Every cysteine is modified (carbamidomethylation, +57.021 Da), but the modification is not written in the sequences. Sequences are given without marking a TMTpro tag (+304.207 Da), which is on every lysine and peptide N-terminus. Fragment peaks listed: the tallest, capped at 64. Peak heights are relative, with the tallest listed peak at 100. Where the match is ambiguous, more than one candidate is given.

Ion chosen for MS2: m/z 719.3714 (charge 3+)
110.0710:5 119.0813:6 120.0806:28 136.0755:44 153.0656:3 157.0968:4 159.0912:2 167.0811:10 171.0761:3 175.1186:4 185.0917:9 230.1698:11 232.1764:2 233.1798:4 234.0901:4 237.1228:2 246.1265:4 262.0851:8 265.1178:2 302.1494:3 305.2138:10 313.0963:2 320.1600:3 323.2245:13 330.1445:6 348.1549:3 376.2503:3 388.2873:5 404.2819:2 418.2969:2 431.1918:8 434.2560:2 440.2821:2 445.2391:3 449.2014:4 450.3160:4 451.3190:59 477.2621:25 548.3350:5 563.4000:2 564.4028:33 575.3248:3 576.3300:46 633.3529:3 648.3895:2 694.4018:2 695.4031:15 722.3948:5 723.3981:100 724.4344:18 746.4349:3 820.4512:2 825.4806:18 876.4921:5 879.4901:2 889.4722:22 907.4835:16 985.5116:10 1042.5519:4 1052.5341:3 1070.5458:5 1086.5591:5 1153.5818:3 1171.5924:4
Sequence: GDVFPSYTCTCLK [99%]
Mods: only the fixed ones | Elemental formula: C83[13C]14H152N18[15N]4O28S2 | Precursor error: -0.7 ppm | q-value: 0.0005 | Protein: Lactadherin (MFGE8, Q08431) | Position in protein: 47-59 | Protein's organism: Homo sapiens | Observed mass: 2155.092 Da
Peaks accounted for:
110.0710 5 unassigned
119.0813 6 unassigned
120.0806 28 immonium F
136.0755 44 immonium Y
153.0656 3 unassigned
157.0968 4 int(PS-CO)
159.0912 2 unassigned
167.0811 10 int(PS-H2O)
171.0761 3 unassigned
175.1186 4 unassigned
185.0917 9 int(PS)
230.1698 11 unassigned
232.1764 2 unassigned
233.1798 4 unassigned
234.0901 4 int(TC-CO)
237.1228 2 int(YT-CO)
246.1265 4 unassigned
262.0851 8 int(TC)
265.1178 2 int(YT)
302.1494 3 unassigned
305.2138 10 cleaved tag
313.0963 2 unassigned
320.1600 3 unassigned
323.2245 13 unassigned
330.1445 6 int(PSY-H2O)
348.1549 3 int(PSY)
376.2503 3 unassigned
388.2873 5 unassigned
404.2819 2 unassigned
418.2969 2 unassigned
431.1918 8 unassigned
434.2560 2 unassigned
440.2821 2 unassigned
445.2391 3 unassigned
449.2014 4 int(PSYT)
450.3160 4 unassigned
451.3190 59 y1
477.2621 25 b2
548.3350 5 a3
563.4000 2 unassigned
564.4028 33 y2
575.3248 3 unassigned
576.3300 46 b3
633.3529 3 unassigned
648.3895 2 unassigned
694.4018 2 unassigned
695.4031 15 a4
722.3948 5 unassigned
723.3981 100 b4
724.4344 18 y3
746.4349 3 unassigned
820.4512 2 b5
825.4806 18 y4
876.4921 5 unassigned
879.4901 2 a6
889.4722 22 b6-H2O
907.4835 16 b6
985.5116 10 y5
1042.5519 4 a7
1052.5341 3 b7-H2O
1070.5458 5 b7
1086.5591 5 y6
1153.5818 3 b8-H2O
1171.5924 4 b8

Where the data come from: Source organism: Homo sapiens. Peptides were generated by digestion with trypsin. Mass spectrometer Orbitrap Exploris 480, fragmentation HCD.